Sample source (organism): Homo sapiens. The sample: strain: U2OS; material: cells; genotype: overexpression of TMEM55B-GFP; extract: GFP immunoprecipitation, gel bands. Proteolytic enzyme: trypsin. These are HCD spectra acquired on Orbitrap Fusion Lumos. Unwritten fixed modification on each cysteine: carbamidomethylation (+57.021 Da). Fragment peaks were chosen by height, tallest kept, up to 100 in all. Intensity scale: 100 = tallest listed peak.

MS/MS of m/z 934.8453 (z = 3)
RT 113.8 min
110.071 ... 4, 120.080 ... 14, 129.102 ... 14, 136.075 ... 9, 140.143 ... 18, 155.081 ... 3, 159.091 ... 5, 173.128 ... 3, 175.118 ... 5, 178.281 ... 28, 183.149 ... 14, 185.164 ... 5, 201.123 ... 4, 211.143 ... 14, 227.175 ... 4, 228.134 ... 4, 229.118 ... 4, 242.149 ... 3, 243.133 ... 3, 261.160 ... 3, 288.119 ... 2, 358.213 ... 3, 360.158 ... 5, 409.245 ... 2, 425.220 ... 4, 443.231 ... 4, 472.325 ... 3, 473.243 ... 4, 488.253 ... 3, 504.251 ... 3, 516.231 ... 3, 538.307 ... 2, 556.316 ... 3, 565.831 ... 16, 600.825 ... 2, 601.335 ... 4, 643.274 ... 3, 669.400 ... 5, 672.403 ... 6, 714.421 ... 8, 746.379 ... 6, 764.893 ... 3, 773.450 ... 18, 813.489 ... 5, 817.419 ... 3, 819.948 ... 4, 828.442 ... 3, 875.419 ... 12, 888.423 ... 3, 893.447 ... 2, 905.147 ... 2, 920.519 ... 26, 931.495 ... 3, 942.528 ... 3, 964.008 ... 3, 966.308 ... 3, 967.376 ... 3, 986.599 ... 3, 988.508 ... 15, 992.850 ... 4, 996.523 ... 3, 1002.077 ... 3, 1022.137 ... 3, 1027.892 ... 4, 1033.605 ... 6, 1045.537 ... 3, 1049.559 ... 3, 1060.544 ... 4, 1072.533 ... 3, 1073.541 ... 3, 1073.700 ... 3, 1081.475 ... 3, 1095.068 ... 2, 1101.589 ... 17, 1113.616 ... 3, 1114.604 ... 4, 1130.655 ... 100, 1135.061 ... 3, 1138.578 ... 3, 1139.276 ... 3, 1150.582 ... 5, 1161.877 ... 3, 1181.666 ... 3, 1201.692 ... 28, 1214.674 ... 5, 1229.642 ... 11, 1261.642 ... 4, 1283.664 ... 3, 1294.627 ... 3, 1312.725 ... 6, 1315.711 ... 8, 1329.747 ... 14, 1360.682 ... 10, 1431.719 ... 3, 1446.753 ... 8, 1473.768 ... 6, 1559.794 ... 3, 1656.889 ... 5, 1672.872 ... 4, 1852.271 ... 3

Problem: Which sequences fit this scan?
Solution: LKDMLIVETADMLQAPLFTAEALLR 0.99

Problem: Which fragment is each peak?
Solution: 120.080 = immonium F | 175.118 = y(1) | 183.149 = internal PL-28 | 201.123 = internal VE-28 | 211.143 = internal PL | 227.175 = internal LI | 229.118 = internal VE | 242.149 = internal LQ | 261.160 = internal LF | 288.119 = internal TAD | 358.213 = internal MLI | 360.158 = internal DML | 472.325 = y(4) | 473.243 = internal DMLI | 488.253 = b(4) | 565.831 = y(10)(2+) | 601.335 = b(5) | 672.403 = y(6) | 714.421 = b(6) | 773.450 = y(7) | 813.489 = b(7) | 920.519 = y(8) | 942.528 = b(8) | 1033.605 = y(9) | 1101.589 = b(20)(2+) | 1130.655 = y(10) | 1201.692 = y(11) | 1229.642 = b(11) | 1312.725 = y(12)-17 | 1329.747 = y(12) | 1360.682 = b(12) | 1473.768 = b(13) | 1672.872 = b(15)

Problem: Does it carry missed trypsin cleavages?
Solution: Number missed: 1, directly after K2.